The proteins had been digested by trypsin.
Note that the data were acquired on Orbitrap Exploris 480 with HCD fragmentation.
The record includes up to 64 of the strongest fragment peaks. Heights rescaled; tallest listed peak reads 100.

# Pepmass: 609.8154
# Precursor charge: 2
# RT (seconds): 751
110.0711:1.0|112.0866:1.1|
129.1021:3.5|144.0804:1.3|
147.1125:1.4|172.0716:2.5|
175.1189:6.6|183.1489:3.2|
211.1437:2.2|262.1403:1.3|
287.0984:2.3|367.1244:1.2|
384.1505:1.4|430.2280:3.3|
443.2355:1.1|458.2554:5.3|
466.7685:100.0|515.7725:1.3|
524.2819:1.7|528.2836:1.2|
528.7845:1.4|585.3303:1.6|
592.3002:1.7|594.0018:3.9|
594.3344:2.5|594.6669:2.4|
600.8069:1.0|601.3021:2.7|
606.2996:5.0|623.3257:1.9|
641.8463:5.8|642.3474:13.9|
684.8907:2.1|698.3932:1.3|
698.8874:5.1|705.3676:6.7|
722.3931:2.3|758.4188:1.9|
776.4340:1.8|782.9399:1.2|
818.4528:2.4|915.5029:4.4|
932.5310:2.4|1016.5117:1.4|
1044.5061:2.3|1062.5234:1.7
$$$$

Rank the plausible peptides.
GNDPIVYRER (high)

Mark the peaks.
175.1189: y1, 623.3257: y4, 722.3931: y5, 932.5310: y7, 466.7685: y7++, 524.2819: y8++, 172.0716: b2, 287.0984: b3, 384.1505: b4, 1044.5061: b9, 443.2355: y3-NH3, 606.2996: y4-NH3, 705.3676: y5-NH3, 818.4528: y6-NH3, 915.5029: y7-NH3, 458.2554: y7-NH3++, 515.7725: y8-NH3++, 367.1244: b4-NH3, 1016.5117: a9, 600.8069: parent-H2O++, 601.3021: parent-NH3++, 183.1489: internal-PI-CO, 211.1437: internal-PI, 758.4188: internal-PIVYRE, 112.0866: immonium R-NH3

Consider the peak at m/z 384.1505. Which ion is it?
The ion b4 gives the peak at m/z 384.1505; it corresponds to the first 4 residues (GNDP), charge 1+.